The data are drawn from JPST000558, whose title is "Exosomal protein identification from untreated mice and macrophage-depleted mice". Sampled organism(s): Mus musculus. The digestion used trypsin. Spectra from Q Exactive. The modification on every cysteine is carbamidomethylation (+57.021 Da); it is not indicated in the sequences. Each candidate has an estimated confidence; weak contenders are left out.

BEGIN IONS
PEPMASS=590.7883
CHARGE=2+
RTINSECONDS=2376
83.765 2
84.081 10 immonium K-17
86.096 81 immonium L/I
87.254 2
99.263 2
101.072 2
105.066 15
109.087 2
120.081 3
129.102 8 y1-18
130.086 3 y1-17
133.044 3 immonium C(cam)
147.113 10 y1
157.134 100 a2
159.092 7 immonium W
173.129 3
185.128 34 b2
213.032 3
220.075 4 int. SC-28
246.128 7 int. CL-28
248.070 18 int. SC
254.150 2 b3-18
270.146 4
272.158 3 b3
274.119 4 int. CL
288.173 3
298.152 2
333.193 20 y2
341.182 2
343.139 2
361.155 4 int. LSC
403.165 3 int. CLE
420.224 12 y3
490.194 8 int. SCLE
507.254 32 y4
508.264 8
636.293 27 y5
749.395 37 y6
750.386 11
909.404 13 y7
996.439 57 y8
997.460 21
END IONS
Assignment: ALSCLESSWK - near certain
Modified residues: only the fixed ones
Theoretical neutral mass: 1179.5594 Da
Share of listed intensity explained: 85%
Bonds covered: 8 of 9
Neutral mass: 1179.562 Da
Order not shown by the fragments: A1-L2